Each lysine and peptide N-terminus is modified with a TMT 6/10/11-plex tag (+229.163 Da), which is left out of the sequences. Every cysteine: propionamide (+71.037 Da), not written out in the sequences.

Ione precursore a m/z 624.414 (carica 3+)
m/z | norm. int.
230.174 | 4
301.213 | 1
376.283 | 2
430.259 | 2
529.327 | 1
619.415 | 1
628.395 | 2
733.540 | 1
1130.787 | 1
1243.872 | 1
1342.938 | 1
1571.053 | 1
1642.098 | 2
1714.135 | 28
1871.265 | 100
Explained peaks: 376.283 -> y(1) +K, 733.540 -> y(2) +K, 1130.787 -> y(6), 1243.872 -> y(7) +L, 1342.938 -> y(8) +V, 1571.053 -> y(10) +EV, 301.213 -> b(1) +A, 430.259 -> b(2) +E, 529.327 -> b(3) +V, 628.395 -> b(4) +V, 1871.265 -> prec, 230.174 -> intact tag
Proposed peptides:
1. AEVVLGNIIKK: 0.90
Modified residues: only the fixed ones; Calculated mass: 1870.2224 Da; Share of listed intensity explained: 79%; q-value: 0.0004; Protein match: Voltage-gated potassium channel subunit beta-2 (Kcnab2, P62482); Protein positions: 95-105; Protein's organism: Mus musculus; Stretches of unproven order: G6-I9

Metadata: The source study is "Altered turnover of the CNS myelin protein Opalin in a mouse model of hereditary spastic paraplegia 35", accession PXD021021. The sample was taken from Mus musculus. Sample conditions: material: brain myelin; mixed conditions: wild type and FA2H knockout at 6, 13 and 17 months. The protein sample was treated with trypsin for digestion. Acquisition instrument: LTQ Orbitrap Velos. Multiply charged fragments may be listed at their singly charged m/z, since the data were charge-deconvoluted.